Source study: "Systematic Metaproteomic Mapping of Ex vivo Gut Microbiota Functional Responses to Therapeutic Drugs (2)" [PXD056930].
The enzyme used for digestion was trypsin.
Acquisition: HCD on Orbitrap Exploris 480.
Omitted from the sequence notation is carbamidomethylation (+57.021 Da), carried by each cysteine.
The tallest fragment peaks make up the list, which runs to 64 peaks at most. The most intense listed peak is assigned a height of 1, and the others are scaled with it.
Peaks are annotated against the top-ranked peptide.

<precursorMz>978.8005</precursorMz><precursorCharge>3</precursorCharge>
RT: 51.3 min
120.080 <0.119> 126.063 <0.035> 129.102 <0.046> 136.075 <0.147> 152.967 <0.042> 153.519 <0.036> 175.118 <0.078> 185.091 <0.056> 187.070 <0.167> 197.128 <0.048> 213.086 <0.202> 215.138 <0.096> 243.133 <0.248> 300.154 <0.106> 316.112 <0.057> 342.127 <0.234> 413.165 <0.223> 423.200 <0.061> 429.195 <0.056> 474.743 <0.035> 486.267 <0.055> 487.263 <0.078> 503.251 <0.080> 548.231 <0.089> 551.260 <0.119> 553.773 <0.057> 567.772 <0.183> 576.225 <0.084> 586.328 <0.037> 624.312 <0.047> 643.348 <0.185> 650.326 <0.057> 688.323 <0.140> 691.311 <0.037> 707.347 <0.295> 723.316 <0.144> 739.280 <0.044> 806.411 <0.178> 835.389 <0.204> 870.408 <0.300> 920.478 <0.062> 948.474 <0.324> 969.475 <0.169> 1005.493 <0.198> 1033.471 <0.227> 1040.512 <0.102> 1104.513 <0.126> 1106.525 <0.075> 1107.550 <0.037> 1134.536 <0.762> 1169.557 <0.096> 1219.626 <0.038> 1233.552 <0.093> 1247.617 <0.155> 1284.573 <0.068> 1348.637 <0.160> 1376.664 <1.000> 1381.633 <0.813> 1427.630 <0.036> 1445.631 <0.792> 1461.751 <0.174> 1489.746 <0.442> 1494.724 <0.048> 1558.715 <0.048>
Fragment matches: 175.118 (y1); 423.200 (y3); 551.260 (y4); 650.326 (y5); 707.347 (y6); 870.408 (y7); 1033.471 (y8); 1104.513 (y9); 1233.552 (y10); 1445.631 (y12); 723.316 (y12^2+); 1558.715 (y13); 486.267 (b4); 688.323 (b6); 835.389 (b7); 948.474 (b8); 474.743 (b8^2+); 1005.493 (b9); 503.251 (b9^2+); 1134.536 (b10); 567.772 (b10^2+); 1247.617 (b11); 624.312 (b11^2+); 1376.664 (b12); 1489.746 (b13); 487.263 (y4-CH4SO); 586.328 (y5-CH4SO); 643.348 (y6-CH4SO); 806.411 (y7-CH4SO); 969.475 (y8-CH4SO); 1040.512 (y9-CH4SO); 1169.557 (y10-CH4SO); 1284.573 (y11-CH4SO); 1381.633 (y12-CH4SO); 1427.630 (y12-H2O); 1494.724 (y13-CH4SO); 920.478 (a8); 1219.626 (a11); 1461.751 (a13); 185.091 (internal-PD-CO); 187.070 (internal-GE); 213.086 (internal-PD); 215.138 (internal-IE-CO); 243.133 (internal-IE); 300.154 (internal-LGE); 316.112 (internal-DEA); 342.127 (internal-PDE); 413.165 (internal-PDEA); 429.195 (internal-GELE); 576.225 (internal-PDEAY); 120.080 (immonium F); 136.075 (immonium Y)
Assignment: SRIESDFLGELEIPDEAYYGVQTM(ox)R
Conf.: 99%
Mods: oxidation on M24; Chemical formula: C128H196N32O45S; Error: +1.5 ppm; Intensity explained: 93%; Bond coverage: 18 of 24; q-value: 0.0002; Neutral mass: 2933.380 Da; Residues whose order the peaks leave open: S1-E4, S5-D6, P14-D15, T23-M24